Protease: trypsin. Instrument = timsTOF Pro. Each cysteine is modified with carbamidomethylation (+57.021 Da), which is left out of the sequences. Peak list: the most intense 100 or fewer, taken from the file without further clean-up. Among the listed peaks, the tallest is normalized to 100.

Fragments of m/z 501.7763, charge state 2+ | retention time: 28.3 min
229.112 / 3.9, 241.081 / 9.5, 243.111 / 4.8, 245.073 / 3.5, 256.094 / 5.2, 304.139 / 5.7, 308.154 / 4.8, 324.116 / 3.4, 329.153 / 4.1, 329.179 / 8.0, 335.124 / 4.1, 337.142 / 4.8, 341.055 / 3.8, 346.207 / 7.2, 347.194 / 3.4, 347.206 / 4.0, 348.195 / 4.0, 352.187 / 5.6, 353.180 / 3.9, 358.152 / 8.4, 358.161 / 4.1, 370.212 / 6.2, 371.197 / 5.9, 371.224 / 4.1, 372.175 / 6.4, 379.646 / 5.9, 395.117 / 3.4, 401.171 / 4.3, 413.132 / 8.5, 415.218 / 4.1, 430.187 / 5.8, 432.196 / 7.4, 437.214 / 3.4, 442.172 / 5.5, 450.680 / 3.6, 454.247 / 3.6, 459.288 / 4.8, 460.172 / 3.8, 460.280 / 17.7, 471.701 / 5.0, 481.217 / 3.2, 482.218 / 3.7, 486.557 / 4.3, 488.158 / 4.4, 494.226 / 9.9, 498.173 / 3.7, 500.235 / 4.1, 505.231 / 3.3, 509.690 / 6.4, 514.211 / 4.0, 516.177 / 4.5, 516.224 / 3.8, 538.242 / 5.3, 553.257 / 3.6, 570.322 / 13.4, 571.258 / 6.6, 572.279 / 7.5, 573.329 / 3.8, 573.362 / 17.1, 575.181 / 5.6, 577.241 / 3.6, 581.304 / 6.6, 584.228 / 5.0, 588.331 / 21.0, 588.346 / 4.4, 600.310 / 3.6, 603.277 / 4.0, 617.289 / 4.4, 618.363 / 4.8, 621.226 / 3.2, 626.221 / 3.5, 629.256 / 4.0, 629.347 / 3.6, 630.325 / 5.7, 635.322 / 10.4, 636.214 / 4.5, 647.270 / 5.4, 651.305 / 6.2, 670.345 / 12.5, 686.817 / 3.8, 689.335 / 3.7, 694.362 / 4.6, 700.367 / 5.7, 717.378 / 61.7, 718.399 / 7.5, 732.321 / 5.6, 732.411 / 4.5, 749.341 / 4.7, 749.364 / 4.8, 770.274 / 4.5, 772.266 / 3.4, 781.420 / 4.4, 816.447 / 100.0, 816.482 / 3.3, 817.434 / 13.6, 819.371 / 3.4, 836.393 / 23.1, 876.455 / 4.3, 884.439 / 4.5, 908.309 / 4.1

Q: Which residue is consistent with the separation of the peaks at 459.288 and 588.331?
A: Measured gap 129.043 versus residue mass 129.043: a match to glutamate (E).

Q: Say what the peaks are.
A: 816.447 is y7; 717.378 is y6; 588.331 is y5; 570.322 is y5-18; 329.179 is y3-17; 346.207 is y3; 372.175 is int. EEI; 459.288 is y4; 358.161 is int. VEE; 415.218 is b4; 500.235 is int. EEIQ

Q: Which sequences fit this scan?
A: SVVEEIQAK
Confidence in the match: 0.99

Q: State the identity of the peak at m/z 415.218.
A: m/z 415.218 is identified as b4, representing the first 4 residues (SVVE), charge 1+.